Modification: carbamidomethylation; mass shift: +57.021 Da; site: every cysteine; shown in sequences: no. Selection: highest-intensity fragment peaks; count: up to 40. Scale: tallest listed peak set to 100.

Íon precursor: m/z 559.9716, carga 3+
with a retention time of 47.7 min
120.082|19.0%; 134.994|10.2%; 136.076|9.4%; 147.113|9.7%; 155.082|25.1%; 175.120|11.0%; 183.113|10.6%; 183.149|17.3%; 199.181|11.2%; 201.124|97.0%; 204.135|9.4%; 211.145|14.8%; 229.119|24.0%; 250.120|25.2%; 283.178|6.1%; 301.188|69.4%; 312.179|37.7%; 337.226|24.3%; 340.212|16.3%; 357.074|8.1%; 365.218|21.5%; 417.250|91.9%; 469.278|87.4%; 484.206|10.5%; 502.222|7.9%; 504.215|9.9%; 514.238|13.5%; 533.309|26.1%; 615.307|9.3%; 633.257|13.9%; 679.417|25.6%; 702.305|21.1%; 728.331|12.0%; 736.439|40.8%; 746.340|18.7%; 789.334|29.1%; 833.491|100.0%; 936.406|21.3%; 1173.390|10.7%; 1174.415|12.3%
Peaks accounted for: 147.113 is y1 +K, 204.135 is y2 +G, 301.188 is y3 +P, 469.278 is y5 +PA, 679.417 is y7 +PL, 340.212 is y7++, 736.439 is y8 +G, 833.491 is y9 +P, 417.250 is y9++, 229.119 is b2 +LD, 615.307 is b6, 746.340 is b7 +M, 283.178 is y3-H2O, 728.331 is b7-H2O, 201.124 is a2, 155.082 is int. PG, 183.149 is int. PL-CO, 211.145 is int. PL, 365.218 is int. PGPL, 533.309 is int. PGPLPA
Candidate: LDLSGEMVPGPLPAPGK
Estimated probability: 0.99
Other candidates: -
Calculated monoisotopic mass: 1676.8807 Da; Taxon: Homo sapiens; Residues whose order the peaks leave open: L1-D2, L3-E6, P11-L12, P13-A14

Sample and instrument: Material from Homo sapiens was analysed. Proteins were cut into peptides with trypsin. The experiment used HCD for fragmentation.